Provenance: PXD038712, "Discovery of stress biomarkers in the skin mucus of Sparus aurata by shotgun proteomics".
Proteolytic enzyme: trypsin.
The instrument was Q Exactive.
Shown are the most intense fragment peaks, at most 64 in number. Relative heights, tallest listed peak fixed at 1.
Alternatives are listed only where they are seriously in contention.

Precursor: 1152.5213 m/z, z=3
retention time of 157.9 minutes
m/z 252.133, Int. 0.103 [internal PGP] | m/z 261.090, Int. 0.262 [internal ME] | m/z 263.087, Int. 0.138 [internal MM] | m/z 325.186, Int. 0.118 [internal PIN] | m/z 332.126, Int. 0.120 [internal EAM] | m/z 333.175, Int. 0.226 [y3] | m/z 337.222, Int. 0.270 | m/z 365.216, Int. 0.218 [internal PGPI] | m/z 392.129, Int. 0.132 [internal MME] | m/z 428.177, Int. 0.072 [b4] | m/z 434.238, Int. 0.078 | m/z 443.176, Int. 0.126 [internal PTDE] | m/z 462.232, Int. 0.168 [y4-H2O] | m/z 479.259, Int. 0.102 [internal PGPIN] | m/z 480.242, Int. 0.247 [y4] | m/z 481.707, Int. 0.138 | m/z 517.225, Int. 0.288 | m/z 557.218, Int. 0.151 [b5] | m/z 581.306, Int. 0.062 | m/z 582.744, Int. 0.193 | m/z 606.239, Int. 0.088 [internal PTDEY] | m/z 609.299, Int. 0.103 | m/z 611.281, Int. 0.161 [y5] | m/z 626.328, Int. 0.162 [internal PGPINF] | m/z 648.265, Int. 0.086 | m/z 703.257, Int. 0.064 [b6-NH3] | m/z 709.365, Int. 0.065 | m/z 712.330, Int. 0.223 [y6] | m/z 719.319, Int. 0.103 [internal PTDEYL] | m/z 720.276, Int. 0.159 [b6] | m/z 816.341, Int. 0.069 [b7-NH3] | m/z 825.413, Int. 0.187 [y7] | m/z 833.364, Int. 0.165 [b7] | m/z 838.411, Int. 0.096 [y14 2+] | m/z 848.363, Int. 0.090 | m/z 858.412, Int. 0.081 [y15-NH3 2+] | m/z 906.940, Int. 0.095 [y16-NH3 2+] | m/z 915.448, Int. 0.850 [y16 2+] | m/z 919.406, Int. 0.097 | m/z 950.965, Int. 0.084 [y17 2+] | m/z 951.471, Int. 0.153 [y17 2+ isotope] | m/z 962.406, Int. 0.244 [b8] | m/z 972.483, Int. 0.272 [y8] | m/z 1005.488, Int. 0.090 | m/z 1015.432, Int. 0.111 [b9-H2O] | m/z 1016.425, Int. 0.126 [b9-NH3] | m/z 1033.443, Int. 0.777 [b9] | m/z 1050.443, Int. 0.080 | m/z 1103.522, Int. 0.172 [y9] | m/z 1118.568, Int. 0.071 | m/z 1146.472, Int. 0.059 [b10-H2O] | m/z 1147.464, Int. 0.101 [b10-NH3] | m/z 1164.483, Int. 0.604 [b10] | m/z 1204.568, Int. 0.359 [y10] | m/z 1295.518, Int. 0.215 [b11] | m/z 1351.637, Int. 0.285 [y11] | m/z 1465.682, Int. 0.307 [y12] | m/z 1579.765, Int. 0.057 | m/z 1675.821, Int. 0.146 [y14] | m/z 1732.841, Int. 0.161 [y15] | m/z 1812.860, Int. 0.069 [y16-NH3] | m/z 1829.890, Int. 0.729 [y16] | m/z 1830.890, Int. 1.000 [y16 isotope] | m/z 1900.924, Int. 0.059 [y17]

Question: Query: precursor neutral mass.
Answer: A neutral mass of 3454.542 Da follows from (m/z − 1.00728) × 3.

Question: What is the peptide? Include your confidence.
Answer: NPTDEYLEAMMMEAPGPINFTMFLTMFGEK 99%